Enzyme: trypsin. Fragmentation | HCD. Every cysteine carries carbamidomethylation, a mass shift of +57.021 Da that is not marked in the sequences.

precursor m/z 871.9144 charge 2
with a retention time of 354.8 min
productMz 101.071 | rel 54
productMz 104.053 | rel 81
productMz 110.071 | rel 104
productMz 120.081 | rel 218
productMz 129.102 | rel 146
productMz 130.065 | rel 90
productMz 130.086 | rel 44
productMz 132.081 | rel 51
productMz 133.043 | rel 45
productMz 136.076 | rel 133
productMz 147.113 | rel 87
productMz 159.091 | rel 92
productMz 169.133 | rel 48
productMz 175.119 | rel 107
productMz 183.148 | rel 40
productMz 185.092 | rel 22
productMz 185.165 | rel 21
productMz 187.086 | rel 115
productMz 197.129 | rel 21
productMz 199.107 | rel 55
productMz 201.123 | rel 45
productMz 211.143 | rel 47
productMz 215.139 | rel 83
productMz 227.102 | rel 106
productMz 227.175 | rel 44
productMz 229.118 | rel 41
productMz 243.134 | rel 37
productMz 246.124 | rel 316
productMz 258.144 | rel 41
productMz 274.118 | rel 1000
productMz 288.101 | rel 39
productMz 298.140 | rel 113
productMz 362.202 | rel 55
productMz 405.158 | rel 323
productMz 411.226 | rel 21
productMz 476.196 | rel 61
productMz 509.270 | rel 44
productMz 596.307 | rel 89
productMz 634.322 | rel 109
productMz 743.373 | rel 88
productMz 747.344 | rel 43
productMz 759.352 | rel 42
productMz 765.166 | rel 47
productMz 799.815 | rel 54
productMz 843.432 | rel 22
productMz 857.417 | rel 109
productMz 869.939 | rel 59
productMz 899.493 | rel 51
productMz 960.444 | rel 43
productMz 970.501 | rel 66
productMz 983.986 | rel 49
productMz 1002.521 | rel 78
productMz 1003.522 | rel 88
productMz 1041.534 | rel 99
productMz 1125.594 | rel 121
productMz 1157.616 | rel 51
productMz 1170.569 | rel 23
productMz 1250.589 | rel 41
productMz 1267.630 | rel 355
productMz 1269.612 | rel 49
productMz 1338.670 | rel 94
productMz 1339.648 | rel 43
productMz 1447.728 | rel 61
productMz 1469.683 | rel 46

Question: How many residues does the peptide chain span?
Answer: Number of residues: 15.

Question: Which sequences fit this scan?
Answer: SWMAPEALNFSFSQK
Probability correct: 99%

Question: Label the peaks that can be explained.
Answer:
m/z 274.118: b(2)+
m/z 1267.630: y(11)+
m/z 405.158: b(3)+
m/z 246.124: a(2)+
m/z 120.081: imm F
m/z 129.102: y(1)-H2O+
m/z 298.140: internal-APE
m/z 857.417: y(7)+
m/z 634.322: y(11)++
m/z 227.102: internal-PE
m/z 1041.534: y(9)+
m/z 1338.670: y(12)+
m/z 159.091: imm W
m/z 596.307: y(5)+
m/z 743.373: y(6)+
m/z 147.113: y(1)+
m/z 104.053: imm M
m/z 970.501: y(8)+
m/z 476.196: b(4)+
m/z 199.107: internal-PE-CO
m/z 362.202: y(3)+
m/z 101.071: imm Q
m/z 509.270: y(4)+
m/z 130.086: y(1)-NH3+
m/z 258.144: y(2)-NH3+
m/z 1250.589: y(11)-NH3+
m/z 1170.569: y(10)+
m/z 411.226: internal-PEAL

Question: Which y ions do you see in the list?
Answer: y1, y3, y4, y5, y6, y7, y8, y9, y10, y11 and y12.